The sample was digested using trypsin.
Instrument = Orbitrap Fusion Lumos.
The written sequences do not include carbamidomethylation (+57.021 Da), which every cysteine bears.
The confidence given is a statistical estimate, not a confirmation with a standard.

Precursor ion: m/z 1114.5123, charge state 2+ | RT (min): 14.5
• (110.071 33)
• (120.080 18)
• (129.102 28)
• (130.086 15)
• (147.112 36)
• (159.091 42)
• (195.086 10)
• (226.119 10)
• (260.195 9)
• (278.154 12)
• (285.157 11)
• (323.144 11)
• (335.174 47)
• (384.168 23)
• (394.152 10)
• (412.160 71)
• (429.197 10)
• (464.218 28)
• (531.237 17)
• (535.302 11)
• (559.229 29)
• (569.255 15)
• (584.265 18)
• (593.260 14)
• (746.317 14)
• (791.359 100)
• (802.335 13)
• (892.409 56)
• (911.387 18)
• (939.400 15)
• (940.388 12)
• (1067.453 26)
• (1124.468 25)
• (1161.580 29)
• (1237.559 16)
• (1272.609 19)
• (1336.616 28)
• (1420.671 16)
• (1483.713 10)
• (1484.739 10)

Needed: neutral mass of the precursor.
2227.010 Da, where the mass equals 2 times (m/z − 1.00728).

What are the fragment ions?
791.359 y7, 412.160 b3, 892.409 y8, 335.174 y3, 159.091 immonium W, 147.112 y1, 110.071 immonium H, 1161.580 y11, 559.229 b4, 464.218 y4, 129.102 y1-H2O, 1336.616 b11, 1067.453 b8, 1124.468 b9, 384.168 a3, 1272.609 y12-NH3, 120.080 immonium F, 531.237 a4, 1237.559 b10, 939.400 b7, 130.086 y1-NH3, 593.260 y5, 802.335 b6, 278.154 y2, 323.144 int. GHQ, 429.197 int. TPTE, 394.152 b3-H2O, 195.086 int. GH, 1483.713 y14

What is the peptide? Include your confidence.
1. (pyro)-QNWFWGHQGLVTPTEEGMK (confidence 99%)

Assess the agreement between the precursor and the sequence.
Theoretical m/z = 1114.5151, thus error = -2.5 ppm.

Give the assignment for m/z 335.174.
Peak m/z 335.174 -> y3: the last 3 residues (GMK), charge 1+.

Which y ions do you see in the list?
y1, y2, y3, y4, y5, y7, y8, y11 and y14.